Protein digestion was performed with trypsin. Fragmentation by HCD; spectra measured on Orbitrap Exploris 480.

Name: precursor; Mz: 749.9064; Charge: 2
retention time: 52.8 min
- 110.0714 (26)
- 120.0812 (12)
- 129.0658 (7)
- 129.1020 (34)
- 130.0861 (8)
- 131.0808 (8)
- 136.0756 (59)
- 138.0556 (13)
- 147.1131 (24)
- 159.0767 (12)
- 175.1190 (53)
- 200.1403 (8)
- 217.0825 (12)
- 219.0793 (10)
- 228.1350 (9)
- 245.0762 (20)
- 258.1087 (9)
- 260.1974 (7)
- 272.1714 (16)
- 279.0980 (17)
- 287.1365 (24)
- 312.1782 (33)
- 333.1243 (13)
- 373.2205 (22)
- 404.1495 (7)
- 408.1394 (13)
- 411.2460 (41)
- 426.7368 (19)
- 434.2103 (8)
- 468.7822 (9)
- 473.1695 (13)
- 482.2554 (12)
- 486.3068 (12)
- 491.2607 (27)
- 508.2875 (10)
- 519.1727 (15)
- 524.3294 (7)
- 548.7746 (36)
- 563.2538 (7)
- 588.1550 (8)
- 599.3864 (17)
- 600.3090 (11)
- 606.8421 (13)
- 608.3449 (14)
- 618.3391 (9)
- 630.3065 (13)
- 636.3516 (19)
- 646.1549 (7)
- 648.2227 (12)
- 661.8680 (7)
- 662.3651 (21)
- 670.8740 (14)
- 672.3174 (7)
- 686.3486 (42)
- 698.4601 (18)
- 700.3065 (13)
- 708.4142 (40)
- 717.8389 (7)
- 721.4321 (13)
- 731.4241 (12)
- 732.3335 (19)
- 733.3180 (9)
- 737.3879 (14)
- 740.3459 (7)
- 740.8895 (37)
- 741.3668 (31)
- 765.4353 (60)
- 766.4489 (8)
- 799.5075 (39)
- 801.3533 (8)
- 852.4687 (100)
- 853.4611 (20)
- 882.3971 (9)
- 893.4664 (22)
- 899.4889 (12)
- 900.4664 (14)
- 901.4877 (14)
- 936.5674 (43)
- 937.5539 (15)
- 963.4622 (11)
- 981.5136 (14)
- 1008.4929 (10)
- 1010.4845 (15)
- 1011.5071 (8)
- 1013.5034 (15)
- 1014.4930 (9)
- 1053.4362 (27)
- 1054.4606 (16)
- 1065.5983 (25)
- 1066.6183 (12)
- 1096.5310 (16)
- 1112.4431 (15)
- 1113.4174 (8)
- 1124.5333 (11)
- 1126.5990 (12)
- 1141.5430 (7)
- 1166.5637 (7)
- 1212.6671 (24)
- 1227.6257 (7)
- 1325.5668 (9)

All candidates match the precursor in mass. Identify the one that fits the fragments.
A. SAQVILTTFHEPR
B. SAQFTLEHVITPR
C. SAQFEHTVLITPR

(C)
Matches among the b and y ions: 8 for A, 14 for B and 22 for C.

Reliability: high, 99%
Fragment matches: 110.0714 = imm H, 120.0812 = imm F, 131.0808 = a2, 159.0767 = b2, 175.1190 = y1, 272.1714 = y2, 287.1365 = b3, 373.2205 = y3, 434.2103 = b4, 468.7822 = y8++, 486.3068 = y4, 563.2538 = b5, 599.3864 = y5, 606.8421 = y10++, 661.8680 = y11-H2O++, 662.3651 = y11-NH3++, 670.8740 = y11++, 698.4601 = y6, 700.3065 = b6, 740.8895 = p-H2O++, 799.5075 = y7, 801.3533 = b7, 882.3971 = b8-H2O, 936.5674 = y8, 1013.5034 = b9, 1065.5983 = y9, 1126.5990 = b10, 1212.6671 = y10, 1227.6257 = b11